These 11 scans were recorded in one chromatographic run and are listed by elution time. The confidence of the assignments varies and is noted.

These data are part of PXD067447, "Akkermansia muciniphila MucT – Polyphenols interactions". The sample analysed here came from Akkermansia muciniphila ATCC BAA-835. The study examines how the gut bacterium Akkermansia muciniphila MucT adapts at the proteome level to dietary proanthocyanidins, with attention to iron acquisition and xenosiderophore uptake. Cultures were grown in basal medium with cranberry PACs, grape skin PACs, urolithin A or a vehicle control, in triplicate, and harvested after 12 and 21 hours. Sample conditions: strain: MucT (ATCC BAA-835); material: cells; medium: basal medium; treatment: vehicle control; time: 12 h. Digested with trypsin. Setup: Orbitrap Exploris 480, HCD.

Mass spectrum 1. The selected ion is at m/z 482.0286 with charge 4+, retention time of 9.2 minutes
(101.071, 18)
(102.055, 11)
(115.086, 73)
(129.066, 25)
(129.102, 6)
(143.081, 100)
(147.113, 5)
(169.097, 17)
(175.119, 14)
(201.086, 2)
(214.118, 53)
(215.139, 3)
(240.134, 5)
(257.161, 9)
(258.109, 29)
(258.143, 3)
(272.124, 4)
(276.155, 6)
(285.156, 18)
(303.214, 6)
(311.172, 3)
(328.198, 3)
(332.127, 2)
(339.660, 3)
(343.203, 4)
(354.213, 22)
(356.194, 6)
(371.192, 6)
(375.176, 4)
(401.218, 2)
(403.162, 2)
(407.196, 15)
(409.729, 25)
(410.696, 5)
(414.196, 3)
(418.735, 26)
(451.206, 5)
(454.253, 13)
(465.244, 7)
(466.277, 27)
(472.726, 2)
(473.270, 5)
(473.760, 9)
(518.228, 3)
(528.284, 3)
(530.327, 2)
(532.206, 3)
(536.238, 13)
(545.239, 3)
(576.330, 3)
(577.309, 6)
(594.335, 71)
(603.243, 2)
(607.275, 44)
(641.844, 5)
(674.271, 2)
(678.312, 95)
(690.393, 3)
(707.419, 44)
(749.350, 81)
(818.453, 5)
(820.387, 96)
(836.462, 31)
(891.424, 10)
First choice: no peptide assigned
Several fragments fit a peptide of similar m/z: AAAAAAEMEK/2 at m/z 481.74, with b(2) 143.081, y(1) 147.113, b(3) 214.118, y(2) 276.155, b(4) 285.156, b(5) 356.194, y(3) 407.196, y(4) 536.238, y(5) 607.275, y(6) 678.312, y(7) 749.350, y(8) 820.387, y(9) 891.424

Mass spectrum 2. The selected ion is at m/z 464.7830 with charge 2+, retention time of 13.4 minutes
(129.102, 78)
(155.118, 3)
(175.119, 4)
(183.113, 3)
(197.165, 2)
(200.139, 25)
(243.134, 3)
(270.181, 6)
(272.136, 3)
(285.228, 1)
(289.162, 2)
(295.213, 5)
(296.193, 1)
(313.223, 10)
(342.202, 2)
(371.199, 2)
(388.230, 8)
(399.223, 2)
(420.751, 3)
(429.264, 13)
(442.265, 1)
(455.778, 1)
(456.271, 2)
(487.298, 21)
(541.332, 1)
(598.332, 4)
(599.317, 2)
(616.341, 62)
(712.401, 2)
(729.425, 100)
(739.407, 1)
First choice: KAIEK(+42.01)AAR (0.45) / KLAEK(+42.01)AAR (0.25) / other (0.30)
What each peak is (top candidate):
mz,ion
175.119,y(1) +R
487.298,y(4) +K(+42.01)AA
616.341,y(5) +E
729.425,y(6) +I
200.139,b(2) +KA
313.223,b(3) +I
442.265,b(4) +E
598.332,y(5)-H2O
599.317,y(5)-NH3
712.401,y(6)-NH3
183.113,b(2)-NH3
295.213,b(3)-H2O
296.193,b(3)-NH3
285.228,a(3)
455.778,precursor-H2O^2
456.271,precursor-NH3^2
243.134,internal-IE

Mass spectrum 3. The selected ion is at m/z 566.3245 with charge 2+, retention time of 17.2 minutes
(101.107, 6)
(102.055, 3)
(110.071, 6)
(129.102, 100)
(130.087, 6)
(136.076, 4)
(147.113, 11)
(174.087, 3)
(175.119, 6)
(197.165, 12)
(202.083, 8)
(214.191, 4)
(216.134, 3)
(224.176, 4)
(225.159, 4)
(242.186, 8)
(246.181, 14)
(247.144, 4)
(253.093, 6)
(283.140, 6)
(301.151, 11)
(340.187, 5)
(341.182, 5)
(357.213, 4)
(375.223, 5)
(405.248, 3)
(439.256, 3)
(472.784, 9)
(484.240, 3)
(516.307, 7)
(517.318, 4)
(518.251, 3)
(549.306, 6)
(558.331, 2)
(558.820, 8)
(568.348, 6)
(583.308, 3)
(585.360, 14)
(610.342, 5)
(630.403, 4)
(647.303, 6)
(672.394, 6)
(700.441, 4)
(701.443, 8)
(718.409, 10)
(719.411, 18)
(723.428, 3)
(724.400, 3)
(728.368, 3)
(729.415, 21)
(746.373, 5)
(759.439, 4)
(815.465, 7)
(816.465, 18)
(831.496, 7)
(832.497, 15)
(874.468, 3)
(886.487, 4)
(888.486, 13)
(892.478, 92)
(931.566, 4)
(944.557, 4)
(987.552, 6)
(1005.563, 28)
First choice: TSKDALILDR (0.60) / NSVIGAGSVVTK (0.10) / other (0.30)
Different peptides fit this precursor.
What each peak is (top candidate):
mz,ion
175.119,y(1) +R
516.307,y(4) +ILD
700.441,y(6) +AL
815.465,y(7) +D
729.415,b(7)
101.107,imm(K)

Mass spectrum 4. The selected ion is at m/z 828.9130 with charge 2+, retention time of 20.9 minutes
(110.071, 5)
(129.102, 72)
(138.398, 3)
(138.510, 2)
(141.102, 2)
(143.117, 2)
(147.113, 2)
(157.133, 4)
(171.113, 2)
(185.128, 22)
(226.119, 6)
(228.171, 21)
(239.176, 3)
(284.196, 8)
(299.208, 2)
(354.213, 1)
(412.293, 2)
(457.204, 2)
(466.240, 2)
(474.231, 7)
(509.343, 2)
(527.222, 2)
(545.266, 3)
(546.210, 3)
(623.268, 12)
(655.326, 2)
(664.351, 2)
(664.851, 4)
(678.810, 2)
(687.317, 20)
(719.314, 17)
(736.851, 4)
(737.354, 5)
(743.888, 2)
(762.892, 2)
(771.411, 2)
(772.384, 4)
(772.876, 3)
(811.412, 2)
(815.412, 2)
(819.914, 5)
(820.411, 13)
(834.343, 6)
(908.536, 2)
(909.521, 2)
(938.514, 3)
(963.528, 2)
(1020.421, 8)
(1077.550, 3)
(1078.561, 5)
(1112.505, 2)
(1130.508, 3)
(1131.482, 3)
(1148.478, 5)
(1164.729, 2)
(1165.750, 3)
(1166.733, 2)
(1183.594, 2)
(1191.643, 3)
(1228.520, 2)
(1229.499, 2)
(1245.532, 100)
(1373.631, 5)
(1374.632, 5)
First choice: no peptide assigned

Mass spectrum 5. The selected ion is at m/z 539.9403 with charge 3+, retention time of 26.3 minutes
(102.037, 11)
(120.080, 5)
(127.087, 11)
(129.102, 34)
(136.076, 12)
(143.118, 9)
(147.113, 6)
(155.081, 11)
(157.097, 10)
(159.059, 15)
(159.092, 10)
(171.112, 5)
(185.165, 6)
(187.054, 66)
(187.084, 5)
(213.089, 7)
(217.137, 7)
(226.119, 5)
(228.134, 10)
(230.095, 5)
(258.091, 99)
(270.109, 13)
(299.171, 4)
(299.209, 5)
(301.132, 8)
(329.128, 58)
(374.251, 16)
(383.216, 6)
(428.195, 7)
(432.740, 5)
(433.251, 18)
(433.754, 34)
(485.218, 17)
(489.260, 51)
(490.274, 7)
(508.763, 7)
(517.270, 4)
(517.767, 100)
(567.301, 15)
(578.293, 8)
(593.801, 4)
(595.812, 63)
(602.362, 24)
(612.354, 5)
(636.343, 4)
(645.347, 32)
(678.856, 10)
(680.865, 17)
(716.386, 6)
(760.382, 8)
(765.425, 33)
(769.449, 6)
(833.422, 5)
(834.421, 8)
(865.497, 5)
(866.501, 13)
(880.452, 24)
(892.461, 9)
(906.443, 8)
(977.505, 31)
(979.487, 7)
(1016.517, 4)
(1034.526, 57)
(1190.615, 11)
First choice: no reliable match

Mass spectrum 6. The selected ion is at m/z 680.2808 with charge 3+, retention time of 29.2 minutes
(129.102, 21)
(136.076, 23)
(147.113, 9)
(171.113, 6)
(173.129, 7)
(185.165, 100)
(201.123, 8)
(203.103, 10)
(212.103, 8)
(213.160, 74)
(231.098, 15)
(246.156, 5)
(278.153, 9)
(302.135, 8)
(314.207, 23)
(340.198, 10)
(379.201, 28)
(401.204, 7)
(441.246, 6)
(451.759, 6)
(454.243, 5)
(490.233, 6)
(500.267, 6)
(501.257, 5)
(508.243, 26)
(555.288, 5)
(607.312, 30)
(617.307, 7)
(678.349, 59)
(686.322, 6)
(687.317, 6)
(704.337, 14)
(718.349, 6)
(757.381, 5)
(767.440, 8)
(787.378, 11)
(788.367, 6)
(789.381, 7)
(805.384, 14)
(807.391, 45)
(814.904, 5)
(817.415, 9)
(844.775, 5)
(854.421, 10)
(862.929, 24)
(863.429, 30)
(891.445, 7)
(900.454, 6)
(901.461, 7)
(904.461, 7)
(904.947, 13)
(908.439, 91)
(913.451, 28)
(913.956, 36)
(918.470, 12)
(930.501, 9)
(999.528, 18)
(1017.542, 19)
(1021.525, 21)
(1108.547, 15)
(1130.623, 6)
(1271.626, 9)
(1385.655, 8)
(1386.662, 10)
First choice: none found
Several fragments fit a peptide of similar m/z: LVTPNKNYSITEAVETMK/3 at m/z 680.02, with y(1) 147.113, b(2) 213.160, y(2) 278.153, b(3) 314.207, y(3) 379.201, y(4) 508.243, y(5) 607.312, y(6) 678.349, b(7) 767.440, y(7) 807.391, y(8) 908.439, b(8) 930.501, b(9) 1017.542, y(9) 1021.525, b(10) 1130.623, y(11) 1271.626, y(12) 1385.655

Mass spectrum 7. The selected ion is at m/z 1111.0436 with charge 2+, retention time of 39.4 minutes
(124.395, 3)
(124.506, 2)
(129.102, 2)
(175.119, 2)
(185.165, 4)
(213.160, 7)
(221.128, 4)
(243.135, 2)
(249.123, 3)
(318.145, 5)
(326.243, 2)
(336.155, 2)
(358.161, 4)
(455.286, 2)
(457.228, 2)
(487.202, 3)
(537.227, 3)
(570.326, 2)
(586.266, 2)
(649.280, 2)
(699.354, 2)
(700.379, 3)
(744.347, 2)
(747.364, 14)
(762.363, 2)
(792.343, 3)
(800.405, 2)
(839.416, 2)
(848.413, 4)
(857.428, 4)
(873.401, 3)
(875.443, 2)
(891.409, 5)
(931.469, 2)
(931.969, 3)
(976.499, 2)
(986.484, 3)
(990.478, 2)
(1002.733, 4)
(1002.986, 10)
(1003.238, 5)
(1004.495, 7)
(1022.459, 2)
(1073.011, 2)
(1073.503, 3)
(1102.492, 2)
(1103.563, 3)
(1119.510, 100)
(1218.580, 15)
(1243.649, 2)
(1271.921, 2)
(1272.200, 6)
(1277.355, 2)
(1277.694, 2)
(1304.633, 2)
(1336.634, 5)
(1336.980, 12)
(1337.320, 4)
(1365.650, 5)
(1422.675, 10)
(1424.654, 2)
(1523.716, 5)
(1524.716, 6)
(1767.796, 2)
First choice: no peptide assigned

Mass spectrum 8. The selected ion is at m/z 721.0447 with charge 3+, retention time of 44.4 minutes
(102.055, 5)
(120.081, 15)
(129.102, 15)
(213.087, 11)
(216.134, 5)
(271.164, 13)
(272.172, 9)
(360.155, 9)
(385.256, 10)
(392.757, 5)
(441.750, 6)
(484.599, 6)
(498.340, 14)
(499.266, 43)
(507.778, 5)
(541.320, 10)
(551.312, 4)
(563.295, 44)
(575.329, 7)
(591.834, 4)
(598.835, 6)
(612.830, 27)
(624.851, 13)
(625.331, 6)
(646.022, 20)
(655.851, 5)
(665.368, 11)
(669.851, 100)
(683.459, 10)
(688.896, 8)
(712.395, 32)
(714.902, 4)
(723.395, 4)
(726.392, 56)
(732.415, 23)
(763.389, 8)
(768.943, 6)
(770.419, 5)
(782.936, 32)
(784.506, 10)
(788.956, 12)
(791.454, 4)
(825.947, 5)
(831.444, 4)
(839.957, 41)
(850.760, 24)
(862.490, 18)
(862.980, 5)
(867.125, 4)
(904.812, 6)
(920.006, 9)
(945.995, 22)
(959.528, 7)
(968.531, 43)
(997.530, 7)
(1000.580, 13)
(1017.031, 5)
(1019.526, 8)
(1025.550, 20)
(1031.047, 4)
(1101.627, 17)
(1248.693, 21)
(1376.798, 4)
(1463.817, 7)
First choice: not identified

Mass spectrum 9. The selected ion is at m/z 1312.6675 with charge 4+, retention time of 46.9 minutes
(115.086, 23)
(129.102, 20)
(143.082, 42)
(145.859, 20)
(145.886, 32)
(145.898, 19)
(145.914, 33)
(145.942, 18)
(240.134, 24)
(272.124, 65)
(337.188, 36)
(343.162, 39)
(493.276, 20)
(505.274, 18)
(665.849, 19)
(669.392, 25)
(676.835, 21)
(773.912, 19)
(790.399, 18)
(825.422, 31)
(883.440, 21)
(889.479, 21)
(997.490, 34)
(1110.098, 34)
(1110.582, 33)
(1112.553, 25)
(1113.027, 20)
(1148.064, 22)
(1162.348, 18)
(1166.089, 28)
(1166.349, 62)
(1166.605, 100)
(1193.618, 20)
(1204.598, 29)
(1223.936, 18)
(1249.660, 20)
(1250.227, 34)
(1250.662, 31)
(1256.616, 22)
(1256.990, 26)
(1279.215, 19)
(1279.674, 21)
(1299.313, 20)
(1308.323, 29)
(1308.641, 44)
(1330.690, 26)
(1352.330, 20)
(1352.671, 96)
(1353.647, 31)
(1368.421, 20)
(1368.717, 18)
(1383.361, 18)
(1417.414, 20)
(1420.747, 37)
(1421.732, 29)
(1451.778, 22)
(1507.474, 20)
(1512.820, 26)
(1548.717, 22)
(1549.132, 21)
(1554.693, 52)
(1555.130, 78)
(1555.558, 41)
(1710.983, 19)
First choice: not identified

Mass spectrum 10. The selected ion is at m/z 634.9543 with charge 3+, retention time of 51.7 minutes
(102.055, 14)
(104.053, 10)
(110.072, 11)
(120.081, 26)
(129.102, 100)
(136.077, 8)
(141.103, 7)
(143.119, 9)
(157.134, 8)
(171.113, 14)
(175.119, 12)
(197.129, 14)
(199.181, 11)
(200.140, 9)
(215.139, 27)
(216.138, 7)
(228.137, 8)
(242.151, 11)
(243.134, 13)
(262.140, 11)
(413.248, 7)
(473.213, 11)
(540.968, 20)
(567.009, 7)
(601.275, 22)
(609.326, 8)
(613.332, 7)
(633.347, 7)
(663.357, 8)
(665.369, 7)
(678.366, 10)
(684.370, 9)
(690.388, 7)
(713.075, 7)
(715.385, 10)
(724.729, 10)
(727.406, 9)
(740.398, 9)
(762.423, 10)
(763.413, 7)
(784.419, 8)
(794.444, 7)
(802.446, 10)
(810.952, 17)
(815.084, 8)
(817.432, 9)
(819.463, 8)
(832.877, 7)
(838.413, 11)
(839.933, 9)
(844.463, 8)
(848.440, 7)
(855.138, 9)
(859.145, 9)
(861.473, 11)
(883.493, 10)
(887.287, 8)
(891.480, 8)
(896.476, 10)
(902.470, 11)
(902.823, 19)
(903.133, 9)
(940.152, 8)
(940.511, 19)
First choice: no peptide assigned

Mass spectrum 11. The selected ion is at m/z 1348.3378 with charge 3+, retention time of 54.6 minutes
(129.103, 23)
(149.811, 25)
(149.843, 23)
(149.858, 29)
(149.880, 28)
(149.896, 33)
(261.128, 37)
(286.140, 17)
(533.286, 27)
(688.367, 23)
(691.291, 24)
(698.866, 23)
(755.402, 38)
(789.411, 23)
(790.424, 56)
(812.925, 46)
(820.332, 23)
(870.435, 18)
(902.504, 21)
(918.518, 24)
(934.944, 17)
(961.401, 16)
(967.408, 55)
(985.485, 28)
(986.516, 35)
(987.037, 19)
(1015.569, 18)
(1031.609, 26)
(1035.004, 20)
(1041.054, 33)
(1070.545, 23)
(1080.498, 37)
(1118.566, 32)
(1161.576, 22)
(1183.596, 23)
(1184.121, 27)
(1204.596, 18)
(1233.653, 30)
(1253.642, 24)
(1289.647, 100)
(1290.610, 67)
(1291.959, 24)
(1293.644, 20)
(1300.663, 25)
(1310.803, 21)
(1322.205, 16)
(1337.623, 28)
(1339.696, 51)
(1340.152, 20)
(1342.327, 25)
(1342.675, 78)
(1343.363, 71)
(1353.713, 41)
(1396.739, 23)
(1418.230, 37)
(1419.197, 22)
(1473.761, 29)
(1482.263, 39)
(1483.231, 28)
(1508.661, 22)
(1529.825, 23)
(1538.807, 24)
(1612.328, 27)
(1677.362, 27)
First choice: not identified